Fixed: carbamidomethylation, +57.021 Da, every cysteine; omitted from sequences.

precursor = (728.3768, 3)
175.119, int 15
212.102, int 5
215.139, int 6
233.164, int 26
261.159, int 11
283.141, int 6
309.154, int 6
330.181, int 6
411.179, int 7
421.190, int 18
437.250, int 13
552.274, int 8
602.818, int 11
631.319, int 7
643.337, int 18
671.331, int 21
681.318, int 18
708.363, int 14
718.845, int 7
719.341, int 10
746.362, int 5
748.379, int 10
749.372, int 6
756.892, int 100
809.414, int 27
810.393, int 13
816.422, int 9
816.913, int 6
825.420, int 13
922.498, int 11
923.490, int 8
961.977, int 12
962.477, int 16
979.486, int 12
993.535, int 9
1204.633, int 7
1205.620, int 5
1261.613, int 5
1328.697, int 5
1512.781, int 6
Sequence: FLCLHPPNPNAIKEDYVR [secure, 99%]
Chemical formula: C99H151N27O27S | Protein: Eukaryotic translation initiation factor 3 subunit L (100114220, A0A7M7G384) | Protein positions: 385-402 | Taxon: Nasonia vitripennis | Observed mass: 2182.109 Da | Order taken from the database: F1-L2, P7-N8, P9-N10, Y16-V17
Peak assignments: 175.119 is y1, 212.102 is internal-PN, 233.164 is a2, 261.159 is b2, 283.141 is internal-PNA, 309.154 is internal-PPN, 411.179 is internal-CLH, 421.190 is b3, 437.250 is y3, 552.274 is y4, 602.818 is y10²⁺, 643.337 is a5, 671.331 is b5, 681.318 is y5, 708.363 is y12²⁺, 748.379 is y13-NH3²⁺, 756.892 is y13²⁺, 809.414 is y6, 816.422 is b14²⁺, 816.913 is y14-NH3²⁺, 825.420 is y14²⁺, 922.498 is y7, 961.977 is y16²⁺, 962.477 is y16²⁺ M+1, 979.486 is b8, 993.535 is y8, 1204.633 is y10, 1261.613 is b11, 1512.781 is y13

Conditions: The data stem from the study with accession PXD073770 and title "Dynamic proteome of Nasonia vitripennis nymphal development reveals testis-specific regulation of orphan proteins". The biological material was derived from Nasonia vitripennis. Digestion was done with trypsin. These spectra were measured on Q Exactive HF.